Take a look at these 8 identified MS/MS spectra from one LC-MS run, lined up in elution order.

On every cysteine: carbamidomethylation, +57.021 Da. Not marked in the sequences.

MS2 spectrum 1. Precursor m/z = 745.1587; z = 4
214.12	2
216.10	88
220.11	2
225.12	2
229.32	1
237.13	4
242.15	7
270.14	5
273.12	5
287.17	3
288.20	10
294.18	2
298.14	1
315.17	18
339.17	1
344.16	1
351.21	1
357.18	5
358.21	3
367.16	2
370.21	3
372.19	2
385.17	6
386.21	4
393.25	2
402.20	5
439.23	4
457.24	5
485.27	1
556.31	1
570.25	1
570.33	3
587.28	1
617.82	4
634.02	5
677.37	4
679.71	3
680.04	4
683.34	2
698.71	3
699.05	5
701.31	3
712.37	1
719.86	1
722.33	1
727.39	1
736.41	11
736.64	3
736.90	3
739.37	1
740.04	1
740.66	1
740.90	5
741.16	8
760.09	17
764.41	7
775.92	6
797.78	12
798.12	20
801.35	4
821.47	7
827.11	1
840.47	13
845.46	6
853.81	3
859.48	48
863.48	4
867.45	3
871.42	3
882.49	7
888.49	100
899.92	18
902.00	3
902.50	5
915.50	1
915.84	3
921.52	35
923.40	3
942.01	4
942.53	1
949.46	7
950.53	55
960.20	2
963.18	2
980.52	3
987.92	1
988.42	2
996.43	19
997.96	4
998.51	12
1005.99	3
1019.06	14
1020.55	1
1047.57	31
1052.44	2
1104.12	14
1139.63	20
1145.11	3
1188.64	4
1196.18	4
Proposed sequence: TNVSGGAIALGHPLGGSGSRITAHLVHELR
Match confidence: 90%
Mass error: +1.7 ppm
Matched intensity: 75%
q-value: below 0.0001
Interpreted peaks:
mz,ion
888.49,y27^3
216.10,b2
950.53,y18^2
859.48,y26^3
921.52,y28^3
1047.57,y20^2
798.12,y23^3 13C
1139.63,y22^2
315.17,b3
760.09,y22^3
1104.12,y21^2
1019.06,y19^2
840.47,y25^3
797.78,y23^3
736.41,y21^3
288.20,y2
741.16,prec-17^4 13C
821.47,y24^3
242.15,int GAI
385.17,b4-17
845.46,y16^2
273.12,int SGGA
902.50,y17^2 13C
740.90,prec-17^4
402.20,b4
699.05,y20^3 13C
634.02,y18^3
1196.18,y23^2
680.04,y19^3 13C
237.13,int VH
942.01,y18-17^2
698.71,y20^3
867.45,b10-17
679.71,y19^3
902.00,y17^2
287.17,a3
214.12,int NV
683.34,b8-17
587.28,b7
570.25,b7-17
298.14,b3-17
740.66,prec-18^4

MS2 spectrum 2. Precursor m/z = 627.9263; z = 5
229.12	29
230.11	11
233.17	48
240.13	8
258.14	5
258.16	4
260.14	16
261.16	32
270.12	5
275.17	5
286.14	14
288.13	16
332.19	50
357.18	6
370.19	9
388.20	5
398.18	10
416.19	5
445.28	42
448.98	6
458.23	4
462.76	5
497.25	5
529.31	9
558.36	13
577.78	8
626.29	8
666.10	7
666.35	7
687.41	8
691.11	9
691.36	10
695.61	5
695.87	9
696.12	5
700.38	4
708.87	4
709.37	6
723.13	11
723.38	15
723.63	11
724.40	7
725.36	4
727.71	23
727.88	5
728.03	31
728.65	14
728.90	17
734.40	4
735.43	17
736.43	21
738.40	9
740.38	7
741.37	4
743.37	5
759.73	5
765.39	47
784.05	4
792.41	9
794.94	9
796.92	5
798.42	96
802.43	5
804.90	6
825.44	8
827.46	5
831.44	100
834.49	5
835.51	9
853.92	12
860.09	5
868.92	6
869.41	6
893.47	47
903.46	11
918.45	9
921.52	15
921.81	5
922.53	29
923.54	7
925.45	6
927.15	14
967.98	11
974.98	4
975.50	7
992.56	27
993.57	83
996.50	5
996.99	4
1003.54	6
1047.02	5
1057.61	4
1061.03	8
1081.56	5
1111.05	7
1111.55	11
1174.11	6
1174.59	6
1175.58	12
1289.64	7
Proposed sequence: DLGATWVVLGHSERRHVFGESDELIGQK
Match confidence: 99%
Mass error: +1.7 ppm
Matched intensity: 40%
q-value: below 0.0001
Interpreted peaks:
mz,ion
831.44,y22^3
798.42,y21^3
332.19,y3
893.47,y23^3
765.39,y20^3
445.28,y4
229.12,b2
727.71,y19^3
927.15,y24^3
286.14,b3
558.36,y5
230.11,int GAT
626.29,b6-18
687.41,y6
1289.64,b23^2
357.18,b4
860.09,b23^3
743.37,b7
258.14,a3
802.43,y7
416.19,int GATW
275.17,y2
458.23,b5
725.36,b7-18

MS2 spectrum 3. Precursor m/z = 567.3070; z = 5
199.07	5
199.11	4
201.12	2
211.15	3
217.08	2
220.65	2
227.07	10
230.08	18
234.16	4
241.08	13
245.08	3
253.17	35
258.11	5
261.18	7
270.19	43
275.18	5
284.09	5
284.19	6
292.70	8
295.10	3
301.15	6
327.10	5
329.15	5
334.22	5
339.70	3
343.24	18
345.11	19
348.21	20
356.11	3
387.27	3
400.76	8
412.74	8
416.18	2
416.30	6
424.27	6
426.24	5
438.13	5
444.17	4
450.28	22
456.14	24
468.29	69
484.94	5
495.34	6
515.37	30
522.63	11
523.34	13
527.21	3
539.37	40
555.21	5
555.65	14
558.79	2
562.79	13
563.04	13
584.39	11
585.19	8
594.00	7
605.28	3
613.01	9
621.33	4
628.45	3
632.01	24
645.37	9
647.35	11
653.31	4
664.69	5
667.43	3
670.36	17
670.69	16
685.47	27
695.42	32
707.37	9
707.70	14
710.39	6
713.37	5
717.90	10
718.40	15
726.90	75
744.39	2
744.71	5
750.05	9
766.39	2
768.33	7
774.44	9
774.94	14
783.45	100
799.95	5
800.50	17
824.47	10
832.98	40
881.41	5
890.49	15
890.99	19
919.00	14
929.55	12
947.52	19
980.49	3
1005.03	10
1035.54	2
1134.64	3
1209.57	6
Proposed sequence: IRPTVQEDGGDVIYRGFEDGIVRLK
Match confidence: 99%
Mass error: +2.0 ppm
Matched intensity: 72%
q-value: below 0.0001
Interpreted peaks:
mz,ion
783.45,y13^2
726.90,y12^2
468.29,b4
270.19,b2
832.98,y14^2
253.17,b2-17
695.42,b6
515.37,y4
685.47,y6
632.01,y17^3
450.28,b4-18
348.21,b6^2
345.11,int DGGD
947.52,y17^2
890.99,y15^2 13C
343.24,y6^2
230.08,int DGG
800.50,y7
670.36,y18^3
890.49,y15^2
718.40,y12-18^2 13C
774.94,y13-17^2
555.65,y14^3
919.00,y16^2
929.55,y8
522.63,y13^3
227.07,int ED-18
717.90,y12-18^2
1005.03,y18^2
824.47,b7
645.37,y11^2
613.01,y16^3
774.44,y13-18^2
400.76,y7^2
412.74,b7^2
594.00,y15^3
284.19,b5^2
416.30,y3
329.15,int GGDV
275.18,b5-18^2
484.94,y12^3
713.37,y19^3
258.11,int QE
426.24,int PTVQ
199.11,int PT
245.08,int ED
667.43,a6
339.70,b6-17^2
628.45,y5
201.12,int TV
1035.54,b10-18
217.08,int ED-28

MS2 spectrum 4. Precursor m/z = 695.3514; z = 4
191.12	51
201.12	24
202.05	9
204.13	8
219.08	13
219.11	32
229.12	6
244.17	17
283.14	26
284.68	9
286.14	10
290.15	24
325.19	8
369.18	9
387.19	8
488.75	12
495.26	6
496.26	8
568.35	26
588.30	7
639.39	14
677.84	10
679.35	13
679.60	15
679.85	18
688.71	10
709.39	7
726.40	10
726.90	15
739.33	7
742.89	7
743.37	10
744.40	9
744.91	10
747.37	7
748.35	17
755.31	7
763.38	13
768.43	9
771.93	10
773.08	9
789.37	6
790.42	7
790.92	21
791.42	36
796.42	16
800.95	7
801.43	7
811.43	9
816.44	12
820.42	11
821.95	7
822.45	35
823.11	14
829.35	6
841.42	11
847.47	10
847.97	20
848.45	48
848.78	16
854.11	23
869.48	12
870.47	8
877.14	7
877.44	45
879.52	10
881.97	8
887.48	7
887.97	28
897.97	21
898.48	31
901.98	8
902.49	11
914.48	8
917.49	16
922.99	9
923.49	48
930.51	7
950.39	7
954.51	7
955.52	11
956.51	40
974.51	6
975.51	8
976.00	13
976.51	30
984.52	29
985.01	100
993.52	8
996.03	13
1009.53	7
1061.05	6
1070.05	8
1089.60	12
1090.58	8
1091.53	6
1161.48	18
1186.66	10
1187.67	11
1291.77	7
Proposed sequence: AM[Oxidation]QDAEVSKSDIGEVILVGGMTRMPK
Match confidence: 99%
Mass error: +0.1 ppm
Matched intensity: 19%
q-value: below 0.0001
Interpreted peaks:
mz,ion
877.44,y8
976.51,y9
854.11,y24^3
1161.48,b11-17
244.17,y2
679.60,prec-64^4 13C
219.08,b2
679.35,prec-64^4
763.38,y6
1089.60,y10
488.75,y9^2
902.49,y17^2 13C
820.42,y7
811.43,y23^3
773.08,y22^3
744.40,y14^2
901.98,y17^2
739.33,b14^2
800.95,y15^2
1009.53,y19^2

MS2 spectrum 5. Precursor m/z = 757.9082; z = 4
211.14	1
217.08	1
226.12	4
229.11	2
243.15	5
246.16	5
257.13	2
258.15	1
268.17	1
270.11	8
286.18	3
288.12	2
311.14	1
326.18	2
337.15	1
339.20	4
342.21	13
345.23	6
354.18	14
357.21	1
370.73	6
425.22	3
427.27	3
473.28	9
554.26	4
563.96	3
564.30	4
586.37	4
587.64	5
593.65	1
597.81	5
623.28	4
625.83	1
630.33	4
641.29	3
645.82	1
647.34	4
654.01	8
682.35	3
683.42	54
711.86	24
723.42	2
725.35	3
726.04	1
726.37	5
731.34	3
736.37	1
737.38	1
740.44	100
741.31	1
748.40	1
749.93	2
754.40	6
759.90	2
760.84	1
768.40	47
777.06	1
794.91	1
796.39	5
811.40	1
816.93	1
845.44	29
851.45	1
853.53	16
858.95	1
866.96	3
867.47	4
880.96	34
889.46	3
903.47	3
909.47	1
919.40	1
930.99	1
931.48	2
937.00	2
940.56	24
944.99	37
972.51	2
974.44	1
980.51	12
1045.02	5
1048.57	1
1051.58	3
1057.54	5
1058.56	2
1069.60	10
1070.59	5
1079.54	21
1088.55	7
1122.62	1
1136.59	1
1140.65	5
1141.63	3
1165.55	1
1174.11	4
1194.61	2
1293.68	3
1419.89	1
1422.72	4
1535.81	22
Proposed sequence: TALAMGADRGIHVEIPGAQAESLGPLQVAR
Match confidence: 99%
Mass error: +3.7 ppm
Matched intensity: 85%
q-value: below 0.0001
Interpreted peaks:
mz,ion
740.44,y7
683.42,y6
768.40,b15^2
944.99,b19^2
880.96,b18^2
845.44,b17^2
940.56,y9
711.86,b14^2
1535.81,b15
1079.54,b22-18^2
853.53,y8
354.18,int PGAQ
342.21,y6^2
980.51,b20^2
1069.60,y10
473.28,y4
270.11,int AES-18
654.01,b20^3
1088.55,b22^2
370.73,y7^2
345.23,y3
1140.65,y11
1045.02,b21^2
597.81,b12^2
246.16,y2
587.64,b18^3
647.34,b13^2
1422.72,b14
564.30,b17^3 13C
226.12,int PGA
586.37,y5
554.26,int PGAQAE
339.20,b4-18
630.33,b19^3
1293.68,b13
425.22,int PGAQA
563.96,b17^3
731.34,b8
286.18,b3
427.27,y8^2
723.42,y7-17
288.12,int AES
257.13,int GAQ
1194.61,b12
816.93,b16^2
258.15,int SLG
357.21,b4
211.14,int IP
726.04,b22^3
268.17,b3-18
1136.59,b23-17^2
217.08,int ES
1122.62,y11-18

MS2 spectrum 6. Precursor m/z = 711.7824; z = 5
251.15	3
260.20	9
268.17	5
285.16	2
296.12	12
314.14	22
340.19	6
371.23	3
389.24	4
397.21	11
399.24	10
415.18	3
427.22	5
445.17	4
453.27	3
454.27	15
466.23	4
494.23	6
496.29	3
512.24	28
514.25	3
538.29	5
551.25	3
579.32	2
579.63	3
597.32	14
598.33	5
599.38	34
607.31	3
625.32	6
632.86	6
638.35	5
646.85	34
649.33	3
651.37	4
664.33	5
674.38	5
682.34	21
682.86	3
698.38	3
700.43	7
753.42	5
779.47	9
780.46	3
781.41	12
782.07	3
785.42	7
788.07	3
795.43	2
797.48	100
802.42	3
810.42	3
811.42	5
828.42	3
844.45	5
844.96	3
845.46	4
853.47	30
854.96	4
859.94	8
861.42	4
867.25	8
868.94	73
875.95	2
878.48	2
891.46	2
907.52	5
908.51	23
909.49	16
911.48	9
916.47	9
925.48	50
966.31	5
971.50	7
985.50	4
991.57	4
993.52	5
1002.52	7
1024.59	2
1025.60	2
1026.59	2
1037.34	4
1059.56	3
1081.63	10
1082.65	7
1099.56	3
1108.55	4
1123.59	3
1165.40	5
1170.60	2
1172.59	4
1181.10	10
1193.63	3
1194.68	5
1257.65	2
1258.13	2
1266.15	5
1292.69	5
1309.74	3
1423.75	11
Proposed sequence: DKVERIHISDVMPTDLPGLEDLGVQPTPLELK
Match confidence: 99%
Mass error: +1.5 ppm
Matched intensity: 74%
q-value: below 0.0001
Interpreted peaks:
mz,ion
797.48,y7
868.94,b15^2
925.48,b16^2
599.38,y5
646.85,b11^2
853.47,y16^2
512.24,int PGLED
908.51,y8-17
314.14,int PTD
454.27,y8-18^2
597.32,b10^2
296.12,int PTD-18
397.21,int PGLE
1423.75,b12
1081.63,y10
1181.10,b21^2
399.24,y7^2
779.47,y7-18
916.47,b16-18^2
260.20,y2
859.94,b15-18^2
700.43,y6
1002.52,b18^2
340.19,int PLE
625.32,int PGLEDL
427.22,int PTDL
538.29,int PTPLE
907.52,y8-18
268.17,int LPG
811.42,b14^2
1292.69,b11
1266.15,b23^2
993.52,b18-18^2
651.37,int PTPLEL
445.17,int MPTD
991.57,b8
389.24,y3
1172.59,b21-17^2
845.46,y16-17^2 13C
780.46,y7-17
1309.74,y12
496.29,b8^2
251.15,int IH
844.96,y16-17^2
1193.63,b10
453.27,int PLEL
802.42,b14-18^2
579.63,b15^3
371.23,y3-18
1123.59,b20^2
415.18,int GLED
285.16,int GVQ

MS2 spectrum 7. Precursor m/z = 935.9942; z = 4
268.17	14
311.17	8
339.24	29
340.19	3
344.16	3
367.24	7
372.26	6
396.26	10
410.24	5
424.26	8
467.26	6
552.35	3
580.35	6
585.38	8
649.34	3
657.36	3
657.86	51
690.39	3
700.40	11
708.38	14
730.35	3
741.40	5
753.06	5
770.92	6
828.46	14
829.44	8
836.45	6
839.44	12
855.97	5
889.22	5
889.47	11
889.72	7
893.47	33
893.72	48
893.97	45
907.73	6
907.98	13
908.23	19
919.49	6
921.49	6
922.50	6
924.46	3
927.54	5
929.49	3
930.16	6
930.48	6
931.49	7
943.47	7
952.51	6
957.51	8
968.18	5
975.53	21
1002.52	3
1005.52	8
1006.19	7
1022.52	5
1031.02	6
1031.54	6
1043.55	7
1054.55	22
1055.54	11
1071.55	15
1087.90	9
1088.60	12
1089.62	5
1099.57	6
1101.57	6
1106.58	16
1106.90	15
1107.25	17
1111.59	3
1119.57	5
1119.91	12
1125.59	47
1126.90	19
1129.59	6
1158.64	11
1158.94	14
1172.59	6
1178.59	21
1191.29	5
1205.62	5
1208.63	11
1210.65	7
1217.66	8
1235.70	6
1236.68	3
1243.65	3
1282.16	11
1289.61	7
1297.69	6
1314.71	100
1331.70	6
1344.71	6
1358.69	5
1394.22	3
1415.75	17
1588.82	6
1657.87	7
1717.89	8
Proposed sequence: LGPVGGVFNLAMVLRDAMLENQTPELFQDVNKPK
Match confidence: 99%
Mass error: +1.3 ppm
Matched intensity: 64%
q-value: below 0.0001
Interpreted peaks:
mz,ion
1314.71,y11
657.86,y11^2
893.72,y32^4 13C
1125.59,y30^3
893.97,y32^4 13C2
893.47,y32^4
339.24,a4
1054.55,y27^3
975.53,y8
1178.59,y20-17^2
908.23,y33^4 13C2
1415.75,y12
1106.58,y29^3
268.17,b3
828.46,y7
708.38,y12^2
907.98,y33^4 13C
700.40,y6
396.26,a5
311.17,int GPVG
424.26,b5
829.44,y14^2
1217.66,y10
957.51,y8-18
585.38,y5
1005.52,y26^3
367.24,b4
1657.87,y14
931.49,prec-18^4
372.26,y3
1297.69,y11-17
921.49,b18^2
580.35,b7
907.73,y33^4
1099.57,b21^2
1205.62,b23-17^2
855.97,b17^2
1358.69,y23^2
410.24,int PVGGV
1243.65,y21^2
1394.22,y24^2
552.35,a7
344.16,int NQT
730.35,int PELFQD
649.34,y11-17^2

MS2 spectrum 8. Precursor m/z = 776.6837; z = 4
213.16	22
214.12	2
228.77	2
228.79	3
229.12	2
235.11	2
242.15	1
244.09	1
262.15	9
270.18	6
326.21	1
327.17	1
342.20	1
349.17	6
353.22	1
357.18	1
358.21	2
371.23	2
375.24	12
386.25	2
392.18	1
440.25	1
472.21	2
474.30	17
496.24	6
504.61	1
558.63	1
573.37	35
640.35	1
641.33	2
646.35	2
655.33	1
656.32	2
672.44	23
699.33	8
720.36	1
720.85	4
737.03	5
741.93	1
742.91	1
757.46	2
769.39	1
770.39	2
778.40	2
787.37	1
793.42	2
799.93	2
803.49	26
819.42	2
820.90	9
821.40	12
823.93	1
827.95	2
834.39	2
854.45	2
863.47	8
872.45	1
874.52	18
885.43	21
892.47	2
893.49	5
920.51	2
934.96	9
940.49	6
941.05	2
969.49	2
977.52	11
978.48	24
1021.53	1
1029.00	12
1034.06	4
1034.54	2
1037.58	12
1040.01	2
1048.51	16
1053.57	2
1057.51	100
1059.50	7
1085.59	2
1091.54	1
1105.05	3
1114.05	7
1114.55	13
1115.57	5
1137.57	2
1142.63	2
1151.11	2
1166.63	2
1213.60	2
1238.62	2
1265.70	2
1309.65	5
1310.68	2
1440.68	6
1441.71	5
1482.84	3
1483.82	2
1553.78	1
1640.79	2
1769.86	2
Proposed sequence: GIVNEQFLLQRLADGAIDLYAMVVVLSR
Match confidence: 99%
Mass error: +5.1 ppm
Matched intensity: 35%
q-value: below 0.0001
Interpreted peaks:
mz,ion
573.37,y5
803.49,y7
672.44,y6
874.52,y8
474.30,y4
1037.58,y9
375.24,y3
977.52,b18^2
262.15,y2
863.47,b16^2
270.18,b3
496.24,b5-17
1034.06,b19^2
1482.84,b13
358.21,y3-17
641.33,b6
770.39,b7-18
1265.70,y11
1151.11,b21^2
827.95,b15^2
1142.63,b10
242.15,int GAI
342.20,int IDL
741.93,b13^2
357.18,int LADG
244.09,int ADG
392.18,int DLY

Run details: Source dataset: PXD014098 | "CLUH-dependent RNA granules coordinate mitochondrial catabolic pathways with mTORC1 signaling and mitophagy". Organism of origin: Mus musculus. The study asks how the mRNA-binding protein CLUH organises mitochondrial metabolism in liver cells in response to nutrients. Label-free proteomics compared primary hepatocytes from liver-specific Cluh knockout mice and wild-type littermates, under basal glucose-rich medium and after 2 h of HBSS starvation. The sample: material: primary hepatocytes; genotype: liver-specific Cluh knockout. Cleaved with trypsin. Precursors were fragmented using HCD; instrument: Q Exactive.